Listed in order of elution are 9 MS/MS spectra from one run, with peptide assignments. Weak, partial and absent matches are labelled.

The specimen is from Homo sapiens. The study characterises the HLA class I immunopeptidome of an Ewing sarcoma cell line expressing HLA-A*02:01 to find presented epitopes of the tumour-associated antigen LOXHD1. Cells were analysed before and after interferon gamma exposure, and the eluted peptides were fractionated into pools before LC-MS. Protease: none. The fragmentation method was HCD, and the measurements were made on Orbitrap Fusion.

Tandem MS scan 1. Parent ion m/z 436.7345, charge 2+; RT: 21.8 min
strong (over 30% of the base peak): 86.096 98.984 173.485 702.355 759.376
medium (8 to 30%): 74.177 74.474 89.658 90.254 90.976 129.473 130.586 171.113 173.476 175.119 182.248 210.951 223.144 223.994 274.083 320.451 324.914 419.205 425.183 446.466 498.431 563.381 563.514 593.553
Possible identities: none found
Neutral mass: 871.454 Da

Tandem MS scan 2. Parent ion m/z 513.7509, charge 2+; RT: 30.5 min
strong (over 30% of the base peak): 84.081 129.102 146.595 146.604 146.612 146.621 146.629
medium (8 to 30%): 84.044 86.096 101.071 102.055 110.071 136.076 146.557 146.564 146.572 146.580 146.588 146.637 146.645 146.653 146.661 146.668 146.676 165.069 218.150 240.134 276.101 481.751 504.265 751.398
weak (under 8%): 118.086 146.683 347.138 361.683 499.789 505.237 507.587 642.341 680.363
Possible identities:
  M[Oxidation]QAGYLEKA, 0.55
  something else, 0.45
Neutral mass: 1025.487 Da
Peaks accounted for:
mz,ion
84.04,imm E-H2O
84.08,imm K-NH3
86.10,imm L/I
101.07,imm Q
102.06,imm E
136.08,imm Y
218.15,y2
276.10,b2
347.14,b3
481.75,prec-CH4SO²⁺
505.24,prec-NH3²⁺
680.36,y6
751.40,y7

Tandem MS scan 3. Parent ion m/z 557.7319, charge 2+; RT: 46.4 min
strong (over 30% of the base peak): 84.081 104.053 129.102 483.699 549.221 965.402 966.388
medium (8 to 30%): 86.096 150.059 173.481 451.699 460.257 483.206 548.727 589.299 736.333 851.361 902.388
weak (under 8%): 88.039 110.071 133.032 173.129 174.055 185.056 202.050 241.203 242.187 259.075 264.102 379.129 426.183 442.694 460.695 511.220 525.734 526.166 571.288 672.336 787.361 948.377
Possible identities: unknown
Neutral mass: 1113.449 Da

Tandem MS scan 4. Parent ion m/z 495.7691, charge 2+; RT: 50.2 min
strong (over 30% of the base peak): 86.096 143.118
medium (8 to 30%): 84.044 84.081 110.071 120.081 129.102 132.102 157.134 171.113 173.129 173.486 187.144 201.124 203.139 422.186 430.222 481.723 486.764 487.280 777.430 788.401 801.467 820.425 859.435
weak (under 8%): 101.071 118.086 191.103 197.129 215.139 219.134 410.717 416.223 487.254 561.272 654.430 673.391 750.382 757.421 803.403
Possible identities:
  GLM[Oxidation]KDLNAI, 0.85
  something else, 0.15
Molecular formula: C42H75N11O14S | Calculated mass: 989.5216 Da | Intensity explained: 58% | Neutral mass: 989.524 Da
Peaks accounted for:
mz,ion
84.08,imm K-NH3
86.10,imm L/I
132.10,y1
143.12,a2
171.11,b2
203.14,y2
410.72,y7²⁺
430.22,b8²⁺
486.76,prec-H2O²⁺
487.25,prec-NH3²⁺
561.27,b5
673.39,y6
788.40,b7
803.40,y7-NH3
820.43,y7
859.44,b8

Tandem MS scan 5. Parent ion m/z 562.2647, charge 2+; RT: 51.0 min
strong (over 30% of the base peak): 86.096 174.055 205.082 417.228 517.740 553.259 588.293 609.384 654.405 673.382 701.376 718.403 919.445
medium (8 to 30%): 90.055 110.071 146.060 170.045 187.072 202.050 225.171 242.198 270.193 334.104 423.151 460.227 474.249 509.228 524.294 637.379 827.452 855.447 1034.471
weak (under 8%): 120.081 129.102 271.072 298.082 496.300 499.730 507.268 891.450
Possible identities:
  ASRSWLSMDA, 0.80
  something else, 0.20
Neutral mass: 1122.515 Da
Peaks accounted for:
mz,ion
86.10,imm L/I
90.06,y1
187.07,y2-H2O
205.08,y2
423.15,y4
460.23,b8²⁺
509.23,b9-NH3²⁺
517.74,b9²⁺
553.26,prec-H2O²⁺
588.29,b5
673.38,a6
701.38,b6
891.45,a8
919.45,b8
1034.47,b9

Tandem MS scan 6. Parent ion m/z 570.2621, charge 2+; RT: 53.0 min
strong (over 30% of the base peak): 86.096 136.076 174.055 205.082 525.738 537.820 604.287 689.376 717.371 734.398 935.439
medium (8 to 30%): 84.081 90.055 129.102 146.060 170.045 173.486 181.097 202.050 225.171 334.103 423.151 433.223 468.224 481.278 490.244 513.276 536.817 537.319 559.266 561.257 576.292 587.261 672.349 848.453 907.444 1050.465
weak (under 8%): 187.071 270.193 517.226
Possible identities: unidentified
Neutral mass: 1138.510 Da

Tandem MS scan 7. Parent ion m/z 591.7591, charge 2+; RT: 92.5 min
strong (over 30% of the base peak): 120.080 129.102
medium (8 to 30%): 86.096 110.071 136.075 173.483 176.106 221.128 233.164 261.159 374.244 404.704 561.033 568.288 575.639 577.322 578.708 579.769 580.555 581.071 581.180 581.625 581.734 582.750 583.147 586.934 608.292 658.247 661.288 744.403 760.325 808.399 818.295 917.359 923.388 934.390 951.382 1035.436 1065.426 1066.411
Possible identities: not identified
Neutral mass: 1181.504 Da

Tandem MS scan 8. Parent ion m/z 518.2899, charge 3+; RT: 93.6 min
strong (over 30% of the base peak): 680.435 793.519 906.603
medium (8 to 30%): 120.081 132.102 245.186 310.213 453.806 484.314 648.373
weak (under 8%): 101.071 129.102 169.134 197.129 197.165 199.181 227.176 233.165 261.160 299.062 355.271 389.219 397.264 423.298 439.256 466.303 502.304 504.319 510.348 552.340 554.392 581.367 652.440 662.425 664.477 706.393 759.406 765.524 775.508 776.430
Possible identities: no reliable match
Neutral mass: 1551.848 Da

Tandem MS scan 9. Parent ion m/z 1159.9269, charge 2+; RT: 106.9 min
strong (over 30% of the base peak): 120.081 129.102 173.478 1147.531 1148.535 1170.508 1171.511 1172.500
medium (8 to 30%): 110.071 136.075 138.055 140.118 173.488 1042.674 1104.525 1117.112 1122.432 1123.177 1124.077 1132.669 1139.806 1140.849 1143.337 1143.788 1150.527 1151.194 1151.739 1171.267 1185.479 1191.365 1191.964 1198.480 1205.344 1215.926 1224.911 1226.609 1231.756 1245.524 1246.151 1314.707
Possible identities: no peptide assigned
Neutral mass: 2317.839 Da